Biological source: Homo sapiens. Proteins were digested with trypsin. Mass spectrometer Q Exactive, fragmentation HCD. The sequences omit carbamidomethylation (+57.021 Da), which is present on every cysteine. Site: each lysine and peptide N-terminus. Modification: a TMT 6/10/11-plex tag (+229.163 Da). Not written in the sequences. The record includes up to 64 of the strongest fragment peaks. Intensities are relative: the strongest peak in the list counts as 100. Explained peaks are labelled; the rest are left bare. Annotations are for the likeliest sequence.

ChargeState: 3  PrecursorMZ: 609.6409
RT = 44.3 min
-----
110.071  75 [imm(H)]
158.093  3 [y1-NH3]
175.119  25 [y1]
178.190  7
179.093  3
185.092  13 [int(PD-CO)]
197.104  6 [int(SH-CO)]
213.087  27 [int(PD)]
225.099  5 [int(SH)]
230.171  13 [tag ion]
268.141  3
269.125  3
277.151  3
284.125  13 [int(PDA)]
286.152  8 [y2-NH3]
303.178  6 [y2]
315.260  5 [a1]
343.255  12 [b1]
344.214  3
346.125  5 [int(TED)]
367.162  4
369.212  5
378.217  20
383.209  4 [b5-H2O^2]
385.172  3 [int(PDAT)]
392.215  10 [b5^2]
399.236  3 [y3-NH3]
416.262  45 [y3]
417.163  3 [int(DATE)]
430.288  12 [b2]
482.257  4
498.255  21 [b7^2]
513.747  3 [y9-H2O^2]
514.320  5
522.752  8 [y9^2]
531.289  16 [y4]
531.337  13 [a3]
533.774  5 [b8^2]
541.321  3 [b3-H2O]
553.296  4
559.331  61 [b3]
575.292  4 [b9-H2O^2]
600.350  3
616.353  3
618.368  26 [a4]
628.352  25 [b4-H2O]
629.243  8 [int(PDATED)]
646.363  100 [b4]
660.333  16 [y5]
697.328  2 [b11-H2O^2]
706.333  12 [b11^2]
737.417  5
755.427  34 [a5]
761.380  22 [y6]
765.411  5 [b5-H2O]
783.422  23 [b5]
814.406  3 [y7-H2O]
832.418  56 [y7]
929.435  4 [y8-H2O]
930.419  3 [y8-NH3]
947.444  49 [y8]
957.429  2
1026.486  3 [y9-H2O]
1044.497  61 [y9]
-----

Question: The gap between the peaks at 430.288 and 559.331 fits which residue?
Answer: That is a gap of 129.043, so it matches glutamate (E) (residue mass 129.043).

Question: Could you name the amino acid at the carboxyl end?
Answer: Residue: arginine (R).

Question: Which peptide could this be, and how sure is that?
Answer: LSESHPDATEDLQR
Confidence: 99%

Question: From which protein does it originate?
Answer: Spectrin alpha chain, erythrocytic 1 (SPTA1, P02549), residues 1249 to 1262.

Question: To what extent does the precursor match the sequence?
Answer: Expected m/z 609.6409; deviation 0.0 ppm.

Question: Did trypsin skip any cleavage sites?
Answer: Missed sites: 0.

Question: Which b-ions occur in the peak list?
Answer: b1, b2, b3, b4, b5, b7, b8 and b11.